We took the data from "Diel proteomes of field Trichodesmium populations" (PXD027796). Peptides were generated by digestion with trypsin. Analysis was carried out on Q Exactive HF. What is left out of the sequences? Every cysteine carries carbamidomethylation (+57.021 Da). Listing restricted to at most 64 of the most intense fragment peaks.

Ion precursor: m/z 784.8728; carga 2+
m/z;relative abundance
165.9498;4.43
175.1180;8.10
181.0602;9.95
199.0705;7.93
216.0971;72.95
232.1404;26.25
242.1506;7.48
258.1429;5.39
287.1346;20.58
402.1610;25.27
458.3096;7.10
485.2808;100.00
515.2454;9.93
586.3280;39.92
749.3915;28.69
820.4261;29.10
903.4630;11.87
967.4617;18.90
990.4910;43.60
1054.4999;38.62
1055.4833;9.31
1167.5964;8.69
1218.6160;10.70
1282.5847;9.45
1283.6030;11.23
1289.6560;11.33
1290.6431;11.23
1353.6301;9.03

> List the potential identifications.
SQADLSM(ox)AYTPGVGR
Probability: 99%

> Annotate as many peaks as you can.
485.2808: y5 | 216.0971: b2 | 990.4910: y10-CH4SO | 586.3280: y6 | 1054.4999: y10 | 820.4261: y8 | 749.3915: y7 | 232.1404: y2 | 402.1610: b4 | 287.1346: b3 | 967.4617: y9 | 903.4630: y9-CH4SO | 515.2454: b5 | 1353.6301: y13 | 175.1180: y1 | 199.0705: b2-NH3

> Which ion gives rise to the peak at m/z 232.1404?
Ion y2 is the peak at m/z 232.1404: the last 2 residues (GR), charge 1+.